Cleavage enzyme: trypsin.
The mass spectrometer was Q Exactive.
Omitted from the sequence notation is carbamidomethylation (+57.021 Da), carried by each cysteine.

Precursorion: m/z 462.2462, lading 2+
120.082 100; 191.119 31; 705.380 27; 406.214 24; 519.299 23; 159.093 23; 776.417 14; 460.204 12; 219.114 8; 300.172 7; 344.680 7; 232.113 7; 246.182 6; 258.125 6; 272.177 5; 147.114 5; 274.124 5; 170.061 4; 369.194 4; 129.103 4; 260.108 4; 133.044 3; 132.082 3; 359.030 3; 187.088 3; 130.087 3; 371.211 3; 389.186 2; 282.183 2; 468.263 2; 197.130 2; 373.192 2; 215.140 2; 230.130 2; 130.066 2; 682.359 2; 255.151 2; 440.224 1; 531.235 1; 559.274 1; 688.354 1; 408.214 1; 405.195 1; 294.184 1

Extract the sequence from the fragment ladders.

From precursor m/z 462.2462 and charge 2+, the neutral mass comes to 922.478 Da.

y series, read from the C-terminus, beginning at water plus a proton (19.018):
y1 147.114: +128.096 = K
y2 246.182: +99.068 = V
y3 406.214: +160.032 = C(+57.02)
y4 519.299: +113.085 = L/I
y5 705.380: +186.081 = W
y6 776.417: +71.037 = A
Remainder from the last y ion to MH+: 147.07 = F

We read the b series from the N-terminus, starting from a proton (1.007):
b2 219.114: +218.107 = a gap (could be A + F, in either order)
b3 405.195: +186.081 = W

The matching sequence is FAWLCVK, which has a calculated mass of 922.473 Da. The mass differences alone cannot distinguish L from I.

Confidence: almost certain
Peak identities: 147.114 is y1, 246.182 is y2, 406.214 is y3, 519.299 is y4, 705.380 is y5, 776.417 is y6, 219.114 is b2, 405.195 is b3, 129.103 is y1-H2O, 130.087 is y1-NH3, 389.186 is y3-NH3, 688.354 is y5-NH3, 344.680 is y5-NH3++, 191.119 is a2, 230.130 is internal AW-CO, 232.113 is internal CV-CO, 258.125 is internal AW, 260.108 is internal CV, 272.177 is internal WL-CO, 274.124 is internal LC, 300.172 is internal WL, 371.211 is internal AWL, 373.192 is internal LCV, 460.204 is internal WLC, 559.274 is internal WLCV, 120.082 is immonium F, 133.044 is immonium C(cam), 159.093 is immonium W